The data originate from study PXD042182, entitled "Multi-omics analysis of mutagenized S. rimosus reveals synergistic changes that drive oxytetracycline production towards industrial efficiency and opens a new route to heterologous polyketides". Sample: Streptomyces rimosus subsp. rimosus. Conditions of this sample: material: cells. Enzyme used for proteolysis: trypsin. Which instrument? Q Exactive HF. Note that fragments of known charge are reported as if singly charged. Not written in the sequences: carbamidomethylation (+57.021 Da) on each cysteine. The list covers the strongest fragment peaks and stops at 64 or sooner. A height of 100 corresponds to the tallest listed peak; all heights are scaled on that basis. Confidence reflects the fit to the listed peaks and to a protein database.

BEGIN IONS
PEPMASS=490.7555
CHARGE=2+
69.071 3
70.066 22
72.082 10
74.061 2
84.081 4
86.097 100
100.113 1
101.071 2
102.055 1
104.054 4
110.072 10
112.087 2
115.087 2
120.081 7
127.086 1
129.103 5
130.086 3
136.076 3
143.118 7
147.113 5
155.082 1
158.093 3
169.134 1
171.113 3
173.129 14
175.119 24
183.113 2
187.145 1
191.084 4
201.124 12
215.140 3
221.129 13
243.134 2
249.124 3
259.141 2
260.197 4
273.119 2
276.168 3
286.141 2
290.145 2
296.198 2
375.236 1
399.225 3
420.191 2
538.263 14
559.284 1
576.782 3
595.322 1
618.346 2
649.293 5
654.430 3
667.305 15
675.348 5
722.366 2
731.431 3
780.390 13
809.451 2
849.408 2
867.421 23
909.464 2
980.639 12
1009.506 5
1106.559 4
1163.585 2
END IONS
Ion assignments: y1 +R (175.119); y2 +D (290.145); y4 +TF (538.263); y5 +E (667.305); y6 +I (780.390); y7 +S (867.421); b2 +IS (201.124); y1-17 (158.093); y2-17 (273.119); y3-17 (420.191); y5-18 (649.293); y7-18 (849.408); b2-18 (183.113); b3-18 (296.198); a2 (173.129); int(IE-28) (215.140); int(TF-28) (221.129); int(IE) (243.134); int(TF) (249.124); imm T (74.061); imm L/I (86.097); imm E (102.055); imm R-17 (112.087); imm F (120.081)
Possible peptides:
1. ISIETFDR (0.99)
Calculated monoisotopic mass: 979.4975 Da | Bonds covered: 6 of 7 | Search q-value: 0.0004 | Taxon: Streptomyces rimosus | Precursor neutral mass: 979.496 Da | Order taken from the database: T5-F6